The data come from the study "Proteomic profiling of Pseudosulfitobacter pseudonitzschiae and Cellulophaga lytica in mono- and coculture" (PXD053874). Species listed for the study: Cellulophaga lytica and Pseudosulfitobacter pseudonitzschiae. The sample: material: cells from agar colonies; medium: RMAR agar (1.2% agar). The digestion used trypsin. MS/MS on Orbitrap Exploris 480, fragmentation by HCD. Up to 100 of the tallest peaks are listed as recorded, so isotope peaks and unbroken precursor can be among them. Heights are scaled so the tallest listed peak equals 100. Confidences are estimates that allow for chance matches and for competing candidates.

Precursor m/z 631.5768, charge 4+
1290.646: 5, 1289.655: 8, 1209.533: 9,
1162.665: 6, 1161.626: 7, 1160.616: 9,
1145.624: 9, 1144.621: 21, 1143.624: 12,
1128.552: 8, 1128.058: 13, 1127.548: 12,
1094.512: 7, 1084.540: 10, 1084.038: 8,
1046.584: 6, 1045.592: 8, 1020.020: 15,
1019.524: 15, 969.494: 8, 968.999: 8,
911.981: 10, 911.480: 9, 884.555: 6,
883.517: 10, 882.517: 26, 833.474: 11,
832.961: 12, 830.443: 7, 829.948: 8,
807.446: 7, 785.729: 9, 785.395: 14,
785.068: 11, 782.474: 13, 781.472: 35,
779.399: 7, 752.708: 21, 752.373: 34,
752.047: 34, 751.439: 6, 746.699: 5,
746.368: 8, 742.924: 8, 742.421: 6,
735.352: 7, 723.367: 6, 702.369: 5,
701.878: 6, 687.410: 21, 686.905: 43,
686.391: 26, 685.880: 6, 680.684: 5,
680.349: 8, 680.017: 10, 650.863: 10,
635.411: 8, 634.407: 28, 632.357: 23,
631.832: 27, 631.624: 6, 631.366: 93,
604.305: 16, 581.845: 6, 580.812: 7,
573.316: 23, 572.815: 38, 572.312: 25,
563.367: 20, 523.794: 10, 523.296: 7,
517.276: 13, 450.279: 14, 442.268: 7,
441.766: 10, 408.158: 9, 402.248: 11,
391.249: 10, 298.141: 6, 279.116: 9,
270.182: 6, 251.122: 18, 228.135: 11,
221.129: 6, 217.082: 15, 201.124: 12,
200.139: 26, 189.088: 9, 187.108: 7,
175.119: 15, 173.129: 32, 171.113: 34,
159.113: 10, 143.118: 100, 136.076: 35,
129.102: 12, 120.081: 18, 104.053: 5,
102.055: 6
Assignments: y1 +R = 175.119; y3 +FK = 450.279; y4 +L = 563.367; y5 +A = 634.407; y6 +F = 781.472; y7 +T = 882.517; y7++ = 441.766; y8 +Y = 1045.592; y8++ = 523.296; y9 +D = 1160.616; y9++ = 580.812; y10 +E = 1289.655; y11++ +L = 701.878; y13++ +KQ = 829.948; y14++ +Y = 911.480; y15++ +D = 968.999; y16++ +T = 1019.524; y16+++ = 680.017; y17++ +E = 1084.038; y18++ +S = 1127.548; y18+++ = 752.047; y19+++ +V = 785.068; b2 +GI = 171.113; b3 +V = 270.182; a2 = 143.118; internal VS-CO = 159.113; internal VS = 187.108; internal SE-CO = 189.088; internal SE = 217.082; immonium E = 102.055; immonium F = 120.081; immonium Y = 136.076; y7++ M+1 = 442.268; y8++ M+1 = 523.794; y5 M+1 = 635.411; y16+++ M+1 = 680.349; y16+++ M+2 = 680.684; y6 M+1 = 782.474; y13++ M+1 = 830.443; y7 M+1 = 883.517; y14++ M+1 = 911.981; y15++ M+1 = 969.494; y16++ M+1 = 1020.020; y17++ M+1 = 1084.540; y18++ M+1 = 1128.058; y18++ M+2 = 1128.552; y9 M+1 = 1161.626
Putative peptide: GIVSETDYKQLEDYTFALFKR
Estimated confidence: 99%
Modified residues: none | Elemental formula: C116H175N27O36 | Calculated mass: 2522.2693 Da | Error: +3.5 ppm | Matched intensity: 47% | Cleavages seen: 17 of 20 | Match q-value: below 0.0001